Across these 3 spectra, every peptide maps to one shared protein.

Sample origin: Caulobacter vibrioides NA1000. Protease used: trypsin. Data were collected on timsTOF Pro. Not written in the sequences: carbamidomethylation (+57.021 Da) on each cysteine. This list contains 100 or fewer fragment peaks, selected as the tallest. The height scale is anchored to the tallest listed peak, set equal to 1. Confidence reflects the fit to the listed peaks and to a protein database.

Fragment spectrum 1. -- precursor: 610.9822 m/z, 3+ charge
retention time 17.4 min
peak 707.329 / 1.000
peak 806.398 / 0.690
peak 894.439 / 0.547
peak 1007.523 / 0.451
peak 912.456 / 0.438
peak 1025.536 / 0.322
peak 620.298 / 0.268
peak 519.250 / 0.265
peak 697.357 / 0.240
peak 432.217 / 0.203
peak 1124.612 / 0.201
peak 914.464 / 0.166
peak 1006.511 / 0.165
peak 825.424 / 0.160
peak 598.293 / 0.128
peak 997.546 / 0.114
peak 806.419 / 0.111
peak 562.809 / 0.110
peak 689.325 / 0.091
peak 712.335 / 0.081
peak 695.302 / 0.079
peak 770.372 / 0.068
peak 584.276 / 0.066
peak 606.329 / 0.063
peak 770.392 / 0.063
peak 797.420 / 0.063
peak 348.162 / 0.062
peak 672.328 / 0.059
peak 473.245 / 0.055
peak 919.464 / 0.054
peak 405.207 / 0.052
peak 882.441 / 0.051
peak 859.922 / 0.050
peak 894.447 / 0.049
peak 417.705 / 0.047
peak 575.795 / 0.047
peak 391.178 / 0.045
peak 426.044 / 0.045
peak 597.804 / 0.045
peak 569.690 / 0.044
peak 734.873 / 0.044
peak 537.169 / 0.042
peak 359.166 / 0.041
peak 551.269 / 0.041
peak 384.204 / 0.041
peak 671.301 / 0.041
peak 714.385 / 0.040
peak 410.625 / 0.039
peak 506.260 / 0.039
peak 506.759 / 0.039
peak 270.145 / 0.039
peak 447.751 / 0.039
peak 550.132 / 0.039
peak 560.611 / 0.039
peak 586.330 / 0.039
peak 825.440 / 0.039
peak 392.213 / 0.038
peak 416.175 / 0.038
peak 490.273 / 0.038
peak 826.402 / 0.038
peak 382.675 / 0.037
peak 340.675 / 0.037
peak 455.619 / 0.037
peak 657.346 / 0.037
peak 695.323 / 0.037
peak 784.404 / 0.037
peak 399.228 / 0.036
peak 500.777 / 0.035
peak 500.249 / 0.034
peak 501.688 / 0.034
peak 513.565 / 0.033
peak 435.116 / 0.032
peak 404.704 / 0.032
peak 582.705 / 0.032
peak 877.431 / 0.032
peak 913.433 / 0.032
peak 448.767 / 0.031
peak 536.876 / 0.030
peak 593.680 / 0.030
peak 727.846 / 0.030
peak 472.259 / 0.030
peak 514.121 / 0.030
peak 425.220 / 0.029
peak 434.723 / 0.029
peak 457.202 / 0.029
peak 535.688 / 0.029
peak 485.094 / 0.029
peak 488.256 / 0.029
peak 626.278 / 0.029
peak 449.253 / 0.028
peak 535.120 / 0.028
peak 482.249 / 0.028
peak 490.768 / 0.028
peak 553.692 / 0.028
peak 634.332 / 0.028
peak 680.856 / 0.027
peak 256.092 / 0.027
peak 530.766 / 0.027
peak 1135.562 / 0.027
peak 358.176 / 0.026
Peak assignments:
| m/z | ion |
|---|---|
| 432.217 | y4 |
| 519.250 | y5 |
| 620.298 | y6 |
| 707.329 | y7 |
| 806.398 | y8 |
| 1006.511 | y10 |
| 472.259 | b4 |
| 697.357 | b6 |
| 825.424 | b7 |
| 912.456 | b8 |
| 1025.536 | b9 |
| 1124.612 | b10 |
| 562.809 | b10^2 |
| 606.329 | b11^2 |
| 358.176 | y3-NH3 |
| 689.325 | y7-H2O |
| 340.675 | b6-NH3^2 |
| 404.704 | b7-NH3^2 |
| 894.439 | b8-H2O |
| 1007.523 | b9-H2O |
| 597.804 | b11-NH3^2 |
| 784.404 | b15-H2O^2 |
| 797.420 | a7 |
| 997.546 | a9 |
| 359.166 | internal SRD |
ID: ISRDPQQSIVSTSGEAR (confident)

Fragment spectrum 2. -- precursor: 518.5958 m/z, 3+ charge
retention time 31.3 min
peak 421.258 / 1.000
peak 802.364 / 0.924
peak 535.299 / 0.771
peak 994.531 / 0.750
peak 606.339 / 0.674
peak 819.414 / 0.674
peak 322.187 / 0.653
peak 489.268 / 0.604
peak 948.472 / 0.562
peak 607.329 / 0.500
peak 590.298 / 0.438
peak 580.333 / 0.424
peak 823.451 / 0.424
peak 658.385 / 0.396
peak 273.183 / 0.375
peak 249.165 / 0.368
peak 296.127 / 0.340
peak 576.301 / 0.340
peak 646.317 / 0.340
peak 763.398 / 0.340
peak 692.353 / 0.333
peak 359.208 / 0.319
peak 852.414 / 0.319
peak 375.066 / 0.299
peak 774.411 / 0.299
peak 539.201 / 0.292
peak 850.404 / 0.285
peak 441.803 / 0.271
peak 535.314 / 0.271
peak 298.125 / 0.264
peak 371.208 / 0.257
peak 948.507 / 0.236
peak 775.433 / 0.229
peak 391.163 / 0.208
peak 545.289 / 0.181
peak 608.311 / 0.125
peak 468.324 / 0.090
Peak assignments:
| m/z | ion |
|---|---|
| 322.187 | y2 |
| 421.258 | y3 |
| 535.299 | y4 |
| 606.339 | y5 |
| 850.404 | y7 |
| 607.329 | b5 |
| 819.414 | b7 |
| 371.208 | b3-H2O |
| 590.298 | b5-NH3 |
| 802.364 | b7-NH3 |
ID: KPYFAPDEANVFR (confident)

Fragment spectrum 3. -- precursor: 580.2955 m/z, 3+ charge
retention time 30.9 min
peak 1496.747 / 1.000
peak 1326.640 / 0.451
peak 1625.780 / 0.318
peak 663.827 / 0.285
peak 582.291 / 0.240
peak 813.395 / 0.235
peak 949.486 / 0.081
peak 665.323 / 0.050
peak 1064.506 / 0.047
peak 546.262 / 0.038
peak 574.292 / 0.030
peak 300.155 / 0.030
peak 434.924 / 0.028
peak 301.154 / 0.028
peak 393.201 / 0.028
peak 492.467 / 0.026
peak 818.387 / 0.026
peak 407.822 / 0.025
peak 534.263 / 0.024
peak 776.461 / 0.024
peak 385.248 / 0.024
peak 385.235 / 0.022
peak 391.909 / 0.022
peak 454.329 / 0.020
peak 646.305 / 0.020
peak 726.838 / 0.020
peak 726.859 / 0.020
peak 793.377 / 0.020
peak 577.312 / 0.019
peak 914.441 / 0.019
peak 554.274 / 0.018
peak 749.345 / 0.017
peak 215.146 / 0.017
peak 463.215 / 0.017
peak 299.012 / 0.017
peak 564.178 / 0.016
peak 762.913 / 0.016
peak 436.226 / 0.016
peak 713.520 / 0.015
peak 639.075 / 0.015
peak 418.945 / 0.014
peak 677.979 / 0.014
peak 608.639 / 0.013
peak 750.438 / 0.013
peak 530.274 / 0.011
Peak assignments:
| m/z | ion |
|---|---|
| 793.377 | y7 |
| 949.486 | y8 |
| 1064.506 | y9 |
| 582.291 | y10^2 |
| 1326.640 | y11 |
| 663.827 | y11^2 |
| 1496.747 | y13 |
| 1625.780 | y14 |
| 813.395 | y14^2 |
| 300.155 | b3 |
| 574.292 | p-H2O^3 |
| 463.215 | internal EGLY |
| 534.263 | internal YVDR |
ID: LEGLYVDRPASFTDR (confident)

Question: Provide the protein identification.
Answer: TonB-dependent receptor (CCNA_00700, A0A0H3C632).

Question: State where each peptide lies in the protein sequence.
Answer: LEGLYVDRPASFTDR (70-84), ISRDPQQSIVSTSGEAR (281-297), KPYFAPDEANVFR (477-489).

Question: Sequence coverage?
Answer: 45 of 641 amino acid residues (7%).